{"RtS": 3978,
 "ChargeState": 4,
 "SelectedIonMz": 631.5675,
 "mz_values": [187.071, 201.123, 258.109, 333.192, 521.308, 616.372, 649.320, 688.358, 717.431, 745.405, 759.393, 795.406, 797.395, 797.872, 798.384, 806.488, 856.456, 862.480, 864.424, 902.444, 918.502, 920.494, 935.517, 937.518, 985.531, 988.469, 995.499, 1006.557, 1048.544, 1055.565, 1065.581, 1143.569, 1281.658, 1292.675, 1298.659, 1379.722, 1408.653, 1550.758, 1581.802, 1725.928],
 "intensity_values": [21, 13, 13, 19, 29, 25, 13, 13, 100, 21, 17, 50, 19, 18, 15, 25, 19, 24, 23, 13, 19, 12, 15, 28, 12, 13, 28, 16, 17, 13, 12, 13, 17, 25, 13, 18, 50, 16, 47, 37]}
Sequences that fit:
- KQVEFYFSDSNLQTDKFLWK (0.90)
Mods: none; Formula: C119H171N27O34; Mass error: -2.9 ppm; Intensity explained: 25%; Bond coverage: 7 of 19; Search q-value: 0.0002; Protein match: Lhp1p (LHP1, A0A1D8PE36); Residues: 17-36; Organism: Candida albicans; Stretches of unproven order: K1-Y6, S8-D9, N11-L12, T14-L18, W19-K20
Peak assignments: 333.192 -> y2, 937.518 -> y7, 1065.581 -> y8, 1292.675 -> y10, 1379.722 -> y11, 1581.802 -> y13, 795.406 -> b6, 920.494 -> y7-NH3, 1048.544 -> y8-NH3

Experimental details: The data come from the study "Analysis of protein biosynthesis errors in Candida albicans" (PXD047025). The sample is from Candida albicans. Sample conditions: strain: T0; genotype: wild type; material: cells; medium: YPD; time: exponential phase (OD 1.0-1.5). Digestion: trypsin. Measured on Q Exactive.